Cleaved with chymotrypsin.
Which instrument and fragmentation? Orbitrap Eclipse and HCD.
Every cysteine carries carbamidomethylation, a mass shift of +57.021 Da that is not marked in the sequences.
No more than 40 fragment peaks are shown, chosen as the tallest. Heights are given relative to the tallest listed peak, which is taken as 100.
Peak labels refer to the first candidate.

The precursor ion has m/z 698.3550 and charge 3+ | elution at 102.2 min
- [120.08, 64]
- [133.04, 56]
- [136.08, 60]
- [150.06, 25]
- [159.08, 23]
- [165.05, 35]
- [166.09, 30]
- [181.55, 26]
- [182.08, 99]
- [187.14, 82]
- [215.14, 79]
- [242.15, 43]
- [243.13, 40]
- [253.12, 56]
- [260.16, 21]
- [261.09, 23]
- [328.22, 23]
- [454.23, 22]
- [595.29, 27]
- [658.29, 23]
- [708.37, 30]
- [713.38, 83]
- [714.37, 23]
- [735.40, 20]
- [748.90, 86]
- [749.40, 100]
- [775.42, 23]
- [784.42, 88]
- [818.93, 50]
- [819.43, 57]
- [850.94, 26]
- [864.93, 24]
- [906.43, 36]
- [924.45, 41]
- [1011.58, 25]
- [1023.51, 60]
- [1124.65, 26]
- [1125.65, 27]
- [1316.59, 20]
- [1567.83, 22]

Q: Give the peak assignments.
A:
182.08 → y1
253.12 → y2
215.14 → b2
328.22 → b3
1011.58 → b9
1124.65 → b10
713.38 → b13++
748.90 → b14++
1567.83 → b15
784.42 → b15++
775.42 → b15-H2O++
187.14 → a2
133.04 → immonium C(cam)
136.08 → immonium Y
749.40 → b14++ isotope
1125.65 → b10 isotope

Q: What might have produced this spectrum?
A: TILNPHVHVIGEDAACIAY
Probability correct: 0.99